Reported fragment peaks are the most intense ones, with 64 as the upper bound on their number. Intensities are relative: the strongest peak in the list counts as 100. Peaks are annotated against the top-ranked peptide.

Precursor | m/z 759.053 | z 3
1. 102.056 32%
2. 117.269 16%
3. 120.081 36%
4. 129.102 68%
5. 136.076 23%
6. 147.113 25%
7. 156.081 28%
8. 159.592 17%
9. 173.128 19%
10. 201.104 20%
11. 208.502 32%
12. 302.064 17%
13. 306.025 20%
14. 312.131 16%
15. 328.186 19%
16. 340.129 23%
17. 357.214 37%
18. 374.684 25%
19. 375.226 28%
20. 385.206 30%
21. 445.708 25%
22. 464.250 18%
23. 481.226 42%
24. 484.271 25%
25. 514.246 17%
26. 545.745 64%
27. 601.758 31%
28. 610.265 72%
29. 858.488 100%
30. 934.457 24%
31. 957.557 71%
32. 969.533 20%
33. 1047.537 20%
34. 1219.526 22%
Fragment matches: imm E (102.06), y1-H2O (129.10), y1 (147.11), int(EVV) (328.19), y3-H2O (357.21), y3 (375.23), int(VGDL) (385.21), b8²⁺ (445.71), b9²⁺ (481.23), b10²⁺ (545.75), b11-NH3²⁺ (601.76), b11²⁺ (610.27), y8 (858.49), y9 (957.56), b11 (1219.53)
Suggested sequence: NGEKM(ox)SINAEEVVVGDLVEVK (0.90)
Intensity explained: 62%
Bond coverage: 8 of 20
Protein's organism: Homo sapiens
Measured neutral mass: 2274.137 Da

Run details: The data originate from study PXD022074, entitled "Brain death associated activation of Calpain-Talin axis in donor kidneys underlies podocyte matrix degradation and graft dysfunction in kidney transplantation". The analysed material came from Homo sapiens. Digestion was done with trypsin. MS/MS acquired on Q Exactive HF.